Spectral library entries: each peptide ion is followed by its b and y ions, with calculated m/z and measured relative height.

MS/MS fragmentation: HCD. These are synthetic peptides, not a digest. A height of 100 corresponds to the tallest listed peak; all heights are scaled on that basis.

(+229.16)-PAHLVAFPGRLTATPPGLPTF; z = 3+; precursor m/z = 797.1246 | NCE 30
166.086 3 y1
267.134 17 y2
268.163 6 b3^2
324.705 8 b4^2
364.187 80 y3
374.239 4 b5^2
398.260 5 b2
409.758 13 b6^2
483.292 4 b7^2
535.319 11 b3
638.380 3 b10^2
648.403 10 b4
728.398 25 y7
745.446 5 b12^2
747.471 5 b5
780.964 8 b13^2
818.509 9 b6
831.488 42 b14^2
871.485 3 y17^2
957.052 60 b17^2
965.577 7 b7
1013.594 100 b18^2
1062.630 3 b8
1424.790 4 y14
1661.969 3 b14

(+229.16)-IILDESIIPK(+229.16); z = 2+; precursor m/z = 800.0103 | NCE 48
343.254 100 b1
376.276 30 y1
456.338 47 b2
473.328 92 y2
569.422 14 b3
586.413 5 y3
684.449 39 b4
813.492 21 b5
900.524 19 b6
1013.608 2 b7

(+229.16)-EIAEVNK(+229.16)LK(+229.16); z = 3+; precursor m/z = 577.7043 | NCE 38
359.213 82 b1
376.276 95 y1
423.812 9 y3^2
472.297 50 b2
480.834 27 y4^2
489.360 41 y2
530.368 68 y5^2
543.334 36 b3
594.889 27 y6^2
621.877 50 b7^2
630.408 91 y7^2
672.377 55 b4
678.419 50 b8^2
686.950 100 y8^2
771.445 23 b5
846.618 9 y3
885.488 18 b6

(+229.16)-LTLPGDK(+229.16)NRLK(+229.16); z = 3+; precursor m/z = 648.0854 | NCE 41
343.254 79 b1
376.276 70 y1
444.302 100 b2
489.360 25 y2
557.386 50 b3
558.885 83 y5^2
693.435 78 y8^2
727.448 8 b9^2
749.977 14 y9^2
759.504 6 y4
800.501 25 y10^2
826.487 33 b6
1116.762 10 y5
1231.789 18 y6
1288.810 6 y7
1385.863 48 y8
1498.947 6 y9

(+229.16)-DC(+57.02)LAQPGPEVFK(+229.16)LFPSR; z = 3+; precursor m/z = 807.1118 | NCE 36
175.119 24 y1
262.151 2 y2
345.197 21 b1
359.204 24 y3
488.811 3 y6^2
505.228 28 b2
562.345 6 y7^2
611.879 17 y8^2
618.312 38 b3
676.400 1 y9^2
689.349 62 b4
724.927 18 y10^2
753.438 8 y11^2
801.964 77 y12^2
817.408 100 b5
865.993 4 y13^2
900.990 14 b12^2
901.512 18 y14^2
914.460 2 b6
957.532 11 b13^2
958.054 12 y15^2
971.482 11 b7
976.614 7 y6
1031.066 11 b14^2
1038.069 6 y16^2
1123.108 12 b16^2
1197.577 5 b9
1222.751 8 y8
1296.646 2 b10
1351.794 5 y9
1448.846 18 y10
1505.868 9 y11
1602.921 29 y12
1730.979 1 y13
1802.016 1 y14

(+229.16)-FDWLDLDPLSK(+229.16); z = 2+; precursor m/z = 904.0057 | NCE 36
376.276 31 y1
377.239 20 b1
463.308 21 y2
492.266 54 b2
576.392 2 y3
673.445 100 y4
678.345 18 b3
788.472 7 y5
791.429 10 b4
901.556 11 y6
906.456 34 b5
1016.583 7 y7
1019.540 6 b6
1129.667 4 y8
1134.567 44 b7
1315.746 4 y9
1430.773 2 y10

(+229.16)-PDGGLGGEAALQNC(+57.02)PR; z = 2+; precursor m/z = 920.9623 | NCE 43
175.119 22 y1
272.172 46 y2
432.202 18 y3
442.250 100 b2
499.271 20 b3
546.245 13 y4
556.293 35 b4
669.377 29 b5
674.304 6 y5
726.398 19 b6
783.420 21 b7
787.388 7 y6
858.425 5 y7
929.462 23 y8
983.500 38 b9
1054.537 33 b10
1167.621 9 b11
1172.548 11 y11
1399.675 42 y14

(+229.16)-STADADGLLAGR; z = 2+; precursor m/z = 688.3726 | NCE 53
175.119 100 y1
232.140 29 y2
303.178 25 y3
317.202 60 b1
416.262 13 y4
418.250 39 b2
489.287 26 b3
529.346 3 y5
586.367 58 y6
604.314 96 b4
675.351 15 b5
701.394 1 y7
772.431 8 y8
790.378 45 b6
847.399 33 b7
960.484 3 b8

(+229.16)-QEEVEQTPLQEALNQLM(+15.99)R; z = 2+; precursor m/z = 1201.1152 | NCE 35
175.119 24 y1
358.229 48 b1
487.271 57 b2
616.314 100 b3
677.340 5 y5
715.382 67 b4
844.425 76 b5
861.461 19 y7
972.484 81 b6
990.504 5 y8
1073.531 100 b7
1283.668 14 b9
1328.699 24 y11
1411.727 10 b10
1429.747 10 y12
1540.769 14 b11
1557.805 5 y13
1611.806 10 b12
1686.848 10 y14
1724.890 5 b13
1838.933 5 b14

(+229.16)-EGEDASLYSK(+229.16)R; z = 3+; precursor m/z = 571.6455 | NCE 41
175.119 55 y1
266.692 4 y2^2
310.208 4 y3^2
359.213 22 b1
391.740 5 y4^2
416.234 7 b2
448.282 8 y5^2
491.798 6 y6^2
527.316 72 y7^2
545.277 25 b3
584.830 11 y8^2
619.409 6 y3
649.351 2 y9^2
660.304 100 b4
677.862 29 y10^2
731.341 29 b5
782.472 12 y4
818.373 53 b6
931.457 17 b7
982.588 7 y6
1053.625 6 y7
1094.520 9 b8
1168.652 4 y8
1181.552 5 b9
1354.716 4 y10

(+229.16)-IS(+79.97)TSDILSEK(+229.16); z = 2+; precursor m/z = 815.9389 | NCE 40
343.254 85 b1
376.276 100 y1
505.318 30 y2
592.350 72 y3
705.434 40 y4
813.359 7 b5
818.518 47 y5
933.545 9 y6
1020.577 10 y7
1121.625 13 y8

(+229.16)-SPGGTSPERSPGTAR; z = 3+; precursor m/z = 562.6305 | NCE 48
175.119 100 y1
246.156 9 y2
251.143 6 y5^2
317.202 80 b1
347.204 4 y3
372.709 16 y7^2
404.225 12 y4
471.276 22 b3
485.757 7 y9^2
501.278 53 y5
528.298 42 b4
549.791 8 b9^2
588.310 39 y6
593.307 4 b10^2
629.346 26 b5
636.818 6 y13^2
670.344 8 b12^2
685.345 25 y14^2
716.378 19 b6
720.868 3 b13^2
756.386 4 b14^2
813.430 5 b7
942.473 3 b8

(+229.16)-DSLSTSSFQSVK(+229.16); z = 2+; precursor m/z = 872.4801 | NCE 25
345.197 40 b1
376.276 100 y1
432.229 16 b2
475.344 17 y2
545.313 36 b3
562.376 25 y3
632.345 21 b4
690.435 19 y4
733.393 24 b5
820.425 15 b6
837.503 20 y5
907.457 13 b7
924.535 21 y6
1011.567 25 y7
1054.525 15 b8
1112.615 25 y8
1182.584 22 b9
1199.647 51 y9
1269.616 19 b10
1312.731 10 y10
1368.684 40 b11
1399.763 38 y11